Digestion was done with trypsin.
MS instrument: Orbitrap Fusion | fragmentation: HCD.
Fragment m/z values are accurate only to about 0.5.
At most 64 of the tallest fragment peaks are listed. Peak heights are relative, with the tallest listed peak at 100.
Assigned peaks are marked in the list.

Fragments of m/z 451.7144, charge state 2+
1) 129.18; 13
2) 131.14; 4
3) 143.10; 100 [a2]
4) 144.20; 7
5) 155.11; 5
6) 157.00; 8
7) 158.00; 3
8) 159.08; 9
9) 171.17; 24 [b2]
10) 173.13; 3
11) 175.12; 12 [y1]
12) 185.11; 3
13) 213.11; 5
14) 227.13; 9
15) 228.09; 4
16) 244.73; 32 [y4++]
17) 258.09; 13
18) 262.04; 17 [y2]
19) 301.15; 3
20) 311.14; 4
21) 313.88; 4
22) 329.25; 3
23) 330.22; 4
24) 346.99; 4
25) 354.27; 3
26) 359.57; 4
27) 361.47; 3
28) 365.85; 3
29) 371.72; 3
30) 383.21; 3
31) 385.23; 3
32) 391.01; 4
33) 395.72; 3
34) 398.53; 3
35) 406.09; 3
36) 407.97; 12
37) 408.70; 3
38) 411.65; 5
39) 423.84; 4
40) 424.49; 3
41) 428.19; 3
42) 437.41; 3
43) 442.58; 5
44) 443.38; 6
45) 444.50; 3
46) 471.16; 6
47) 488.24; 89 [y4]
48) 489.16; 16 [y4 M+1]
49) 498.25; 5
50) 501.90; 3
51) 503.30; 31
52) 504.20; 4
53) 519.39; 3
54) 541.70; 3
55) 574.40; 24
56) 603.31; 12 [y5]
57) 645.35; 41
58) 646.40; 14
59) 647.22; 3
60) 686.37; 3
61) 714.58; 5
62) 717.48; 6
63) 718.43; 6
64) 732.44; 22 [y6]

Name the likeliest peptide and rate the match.
GIEDPESR (near certain, 99%)